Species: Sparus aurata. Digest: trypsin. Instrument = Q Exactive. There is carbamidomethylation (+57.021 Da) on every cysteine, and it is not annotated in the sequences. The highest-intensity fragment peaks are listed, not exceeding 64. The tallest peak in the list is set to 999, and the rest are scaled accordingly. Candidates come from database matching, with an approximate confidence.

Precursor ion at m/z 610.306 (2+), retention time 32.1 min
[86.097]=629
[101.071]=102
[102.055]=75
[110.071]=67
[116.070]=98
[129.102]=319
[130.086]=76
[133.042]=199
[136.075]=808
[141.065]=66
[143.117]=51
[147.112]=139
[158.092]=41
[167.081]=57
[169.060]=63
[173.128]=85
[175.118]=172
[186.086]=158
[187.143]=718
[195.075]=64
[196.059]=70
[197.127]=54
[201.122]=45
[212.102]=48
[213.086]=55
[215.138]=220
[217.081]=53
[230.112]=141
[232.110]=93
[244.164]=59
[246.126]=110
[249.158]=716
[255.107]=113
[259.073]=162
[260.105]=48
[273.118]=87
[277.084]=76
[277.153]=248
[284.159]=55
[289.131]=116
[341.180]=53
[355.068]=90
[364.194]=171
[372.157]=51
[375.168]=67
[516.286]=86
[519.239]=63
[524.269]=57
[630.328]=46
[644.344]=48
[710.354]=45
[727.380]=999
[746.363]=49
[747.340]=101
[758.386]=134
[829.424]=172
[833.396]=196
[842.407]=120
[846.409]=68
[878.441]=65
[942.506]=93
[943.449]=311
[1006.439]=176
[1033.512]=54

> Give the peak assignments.
86.097  imm L/I
101.071  imm Q
136.075  imm Y
158.092  y1-17
175.118  y1
187.143  LT-28 internal
197.127  LT-18 internal
212.102  PN internal
213.086  DP internal
215.138  LT internal
217.081  TD internal
249.158  a2
277.153  b2
364.194  y6^2
516.286  y4
630.328  y5
710.354  y6-17
727.380  y6
842.407  y7
943.449  y8

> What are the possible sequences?
YLTDPNNQVR
Match probability: 99%
Could also be: n/a

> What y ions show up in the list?
y1, y4, y5, y6, y7 and y8.

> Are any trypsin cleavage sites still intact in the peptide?
There are none.

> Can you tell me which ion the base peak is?
m/z 727.380 is labelled y6, which refers to the last 6 residues (PNNQVR), charge 1+.